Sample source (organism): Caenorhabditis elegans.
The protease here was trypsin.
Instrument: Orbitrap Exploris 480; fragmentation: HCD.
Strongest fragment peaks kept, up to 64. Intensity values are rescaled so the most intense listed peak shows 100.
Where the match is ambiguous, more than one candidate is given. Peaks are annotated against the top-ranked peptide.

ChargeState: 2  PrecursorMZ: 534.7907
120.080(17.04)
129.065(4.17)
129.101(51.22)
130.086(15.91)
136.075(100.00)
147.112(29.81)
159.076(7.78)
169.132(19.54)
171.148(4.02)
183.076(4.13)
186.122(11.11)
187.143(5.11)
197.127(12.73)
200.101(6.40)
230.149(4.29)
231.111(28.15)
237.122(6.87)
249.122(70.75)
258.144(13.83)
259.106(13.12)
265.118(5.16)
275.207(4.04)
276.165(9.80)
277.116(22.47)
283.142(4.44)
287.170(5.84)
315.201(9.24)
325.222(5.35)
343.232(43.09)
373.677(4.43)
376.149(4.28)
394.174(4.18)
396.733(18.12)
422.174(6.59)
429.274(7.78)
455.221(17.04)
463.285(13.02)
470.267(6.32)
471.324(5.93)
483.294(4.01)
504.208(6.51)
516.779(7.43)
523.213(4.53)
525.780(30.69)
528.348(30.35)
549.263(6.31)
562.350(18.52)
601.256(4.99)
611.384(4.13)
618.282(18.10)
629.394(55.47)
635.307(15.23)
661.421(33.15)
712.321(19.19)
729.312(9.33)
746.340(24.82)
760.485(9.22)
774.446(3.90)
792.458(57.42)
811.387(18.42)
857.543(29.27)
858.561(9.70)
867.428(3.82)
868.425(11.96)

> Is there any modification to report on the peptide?
No reportable modification.

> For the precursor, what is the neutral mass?
Evaluating 2 × (m/z − 1.00728) gives 1067.567 Da.

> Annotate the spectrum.
120.08 is imm. F, 129.10 is y1-H2O, 130.09 is y1-NH3, 136.08 is imm. Y, 147.11 is y1, 159.08 is internal-TG, 169.13 is internal-PV-CO, 186.12 is internal-GK, 197.13 is internal-PV, 237.12 is internal-YT-CO, 249.12 is a2, 259.11 is b2-H2O, 265.12 is internal-YT, 277.12 is b2, 287.17 is internal-TGK, 315.20 is y6++, 325.22 is y3-H2O, 343.23 is y3, 396.73 is y7++, 470.27 is y8++, 471.32 is y4, 523.21 is b4-H2O, 525.78 is precursor-H2O++, 528.35 is y5, 611.38 is y6-H2O, 629.39 is y6, 774.45 is y7-H2O, 792.46 is y7

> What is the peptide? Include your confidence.
EFYTGKPVK
Match confidence: 99%
Not ruled out: none close

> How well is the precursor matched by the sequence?
With a calculated m/z of 534.7898, the error comes to +1.6 ppm.